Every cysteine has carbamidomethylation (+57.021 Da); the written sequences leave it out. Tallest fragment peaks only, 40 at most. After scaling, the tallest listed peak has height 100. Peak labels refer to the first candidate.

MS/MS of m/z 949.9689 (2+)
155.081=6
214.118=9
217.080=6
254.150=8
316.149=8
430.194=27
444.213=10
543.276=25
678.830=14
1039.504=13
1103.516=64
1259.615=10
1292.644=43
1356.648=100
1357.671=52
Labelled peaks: 1103.516: y9, 1259.615: y11, 1356.648: y12, 678.830: y12++, 217.080: b2, 316.149: b3, 430.194: b4, 543.276: b5, 155.081: internal-PG, 214.118: internal-VN, 254.150: internal-PGV
Leading candidate: TDVNLPGVPENM(ox)AQEIR (probable, 90%)
Chemical formula: C79H131N23O29S
Calculated monoisotopic mass: 1897.9204 Da
Share of listed intensity explained: 70%
Backbone bonds with an ion: 6 of 16
Source protein: Eukaryotic translation initiation factor 5A (ief5, B8BWG4)
Order not fixed by the main ion series: T1-D2, G7-V8, P9-R17

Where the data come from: Recorded for this sample: organism: Thalassiosira pseudonana; strain: CCMP1335; material: whole cells; treatment: zinc added (no cobalt); time: log phase; medium: EDTA-buffered trace metal seawater medium. The peptides result from digestion with trypsin. The instrument used was Q Exactive.